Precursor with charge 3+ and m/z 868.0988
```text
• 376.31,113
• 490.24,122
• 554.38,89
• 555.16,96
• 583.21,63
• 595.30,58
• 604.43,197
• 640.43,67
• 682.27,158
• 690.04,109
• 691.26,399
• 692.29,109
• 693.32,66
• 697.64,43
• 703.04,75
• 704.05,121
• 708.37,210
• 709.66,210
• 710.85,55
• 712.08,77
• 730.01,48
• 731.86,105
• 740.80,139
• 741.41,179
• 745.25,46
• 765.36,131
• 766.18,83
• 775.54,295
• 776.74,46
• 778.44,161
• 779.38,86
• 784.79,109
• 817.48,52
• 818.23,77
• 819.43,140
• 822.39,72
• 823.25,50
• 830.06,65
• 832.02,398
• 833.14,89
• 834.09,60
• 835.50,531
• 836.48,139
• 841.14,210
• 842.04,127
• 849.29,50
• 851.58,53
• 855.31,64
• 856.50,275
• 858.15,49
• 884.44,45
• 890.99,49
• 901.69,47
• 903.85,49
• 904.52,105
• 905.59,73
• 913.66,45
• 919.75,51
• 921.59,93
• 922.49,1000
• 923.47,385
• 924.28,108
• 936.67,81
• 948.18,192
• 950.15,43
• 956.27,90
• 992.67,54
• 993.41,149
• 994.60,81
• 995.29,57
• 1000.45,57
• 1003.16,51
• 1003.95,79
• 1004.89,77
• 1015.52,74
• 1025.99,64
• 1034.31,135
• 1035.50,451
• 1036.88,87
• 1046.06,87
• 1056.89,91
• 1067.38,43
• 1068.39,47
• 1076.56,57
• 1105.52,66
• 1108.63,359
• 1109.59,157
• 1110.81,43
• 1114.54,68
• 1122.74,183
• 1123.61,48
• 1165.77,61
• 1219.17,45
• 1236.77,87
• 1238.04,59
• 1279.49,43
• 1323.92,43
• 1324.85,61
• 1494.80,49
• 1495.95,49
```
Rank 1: (+229.16)-HNNIGGGGGN(+0.98)GNSNSISGSSNNK(+229.16)
Posterior probability: 85%
Lower-ranked matches: (+229.16)-HNNIGGGGGNGN(+0.98)SNSISGSSNNK(+229.16) [5%]
Modified residues: a TMT 6/10/11-plex tag on the N-terminus, deamidation on N10 and a TMT 6/10/11-plex tag on K23 | Molecular formula: C97[13C]8H170N34[15N]2O41 | Theoretical neutral mass: 2601.2533 Da | Precursor error: +8.2 ppm | Precursor neutral mass: 2601.275 Da | Residues the ladder does not order: H1-N3, G11-N12
Identified fragments (first sequence):
922.49,y7
835.50,y6
1035.50,y8
691.26,y4
832.02,b16-H2O²⁺
923.47,y7 isotope
1108.63,b10
775.54,b15-H2O²⁺
841.14,b16²⁺
708.37,b4
604.43,y3
948.18,y19²⁺
1122.74,y9
778.44,y5
1109.59,b10 isotope
993.41,b9
740.80,b14²⁺
836.48,y6 isotope
765.36,b5
490.24,y2
376.31,y1
784.79,b15²⁺
692.29,y4 isotope
731.86,b14-H2O²⁺
1056.89,b21²⁺
956.27,b19²⁺
1236.77,y10
779.38,y5 isotope
766.18,b5 isotope
936.67,b8
994.60,b9 isotope
822.39,b6
640.43,b12²⁺
595.30,b3
817.48,y6-H2O
1494.80,y13
890.99,y17²⁺
1495.95,y13 isotope
1123.61,y9 isotope
884.44,b17²⁺
1279.49,b12

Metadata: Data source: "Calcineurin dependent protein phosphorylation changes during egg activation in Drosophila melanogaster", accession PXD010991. The biological source of the sample is Drosophila melanogaster. The study examines how the calcium-activated phosphatase calcineurin regulates protein phosphorylation and abundance during egg stimulation in Drosophila. Mature oocytes and activated unfertilized eggs from control females and from females with germline calcineurin perturbation (CanB2 knockdown or constitutively active CnA) were compared by TMT10plex-labelled global proteomics and TiO2-enriched phosphoproteomics. Experimental condition: material: mature oocytes and activated unfertilized eggs (mixed in TMT set); extract: global proteome (high-pH reversed-phase fractions combined); mixed conditions: control and calcineurin-perturbed germline, oocyte and activated egg. The digestion used trypsin. MS used: Orbitrap Fusion. Fragment masses are of low resolution, good to about 0.5 m/z.